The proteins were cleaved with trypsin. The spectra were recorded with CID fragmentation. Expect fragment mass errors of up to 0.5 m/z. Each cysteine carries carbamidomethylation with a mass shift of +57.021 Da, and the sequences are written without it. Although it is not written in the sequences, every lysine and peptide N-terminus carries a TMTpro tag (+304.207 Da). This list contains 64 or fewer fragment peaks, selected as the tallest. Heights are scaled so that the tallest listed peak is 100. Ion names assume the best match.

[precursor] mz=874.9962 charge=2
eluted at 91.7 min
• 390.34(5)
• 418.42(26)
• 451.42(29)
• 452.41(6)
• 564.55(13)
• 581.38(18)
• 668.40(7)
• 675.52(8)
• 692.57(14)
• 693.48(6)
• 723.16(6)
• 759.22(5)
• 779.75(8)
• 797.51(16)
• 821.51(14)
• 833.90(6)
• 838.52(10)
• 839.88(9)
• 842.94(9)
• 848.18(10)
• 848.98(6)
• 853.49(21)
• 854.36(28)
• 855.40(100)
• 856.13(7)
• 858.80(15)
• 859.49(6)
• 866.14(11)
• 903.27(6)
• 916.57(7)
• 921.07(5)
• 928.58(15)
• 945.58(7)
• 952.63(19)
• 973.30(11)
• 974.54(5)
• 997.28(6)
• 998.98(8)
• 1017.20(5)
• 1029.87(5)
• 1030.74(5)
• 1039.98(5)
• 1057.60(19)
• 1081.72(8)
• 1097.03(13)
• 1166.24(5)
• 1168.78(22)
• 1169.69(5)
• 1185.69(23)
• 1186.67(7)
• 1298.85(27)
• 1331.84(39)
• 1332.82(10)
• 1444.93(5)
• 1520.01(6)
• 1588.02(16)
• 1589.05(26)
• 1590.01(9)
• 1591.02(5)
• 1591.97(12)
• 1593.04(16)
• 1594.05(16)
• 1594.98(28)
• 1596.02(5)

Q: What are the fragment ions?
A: 390.34 = a1+, 418.42 = b1+, 451.42 = y1+, 452.41 = y1+ iso1, 564.55 = y2+, 581.38 = b2+, 668.40 = b3+, 675.52 = y3-NH3+, 692.57 = y3+, 693.48 = y3+ iso1, 797.51 = b4+, 821.51 = y4+, 866.14 = prec-H2O++, 928.58 = b5+, 952.63 = y5+, 1057.60 = b6+, 1081.72 = y6+, 1168.78 = y7+, 1169.69 = y7+ iso1, 1185.69 = b7+, 1186.67 = b7+ iso1, 1298.85 = b8+, 1331.84 = y8+, 1332.82 = y8+ iso1

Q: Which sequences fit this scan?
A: LYSEMEQLK (confidence 0.99)

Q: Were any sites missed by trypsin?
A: It has none.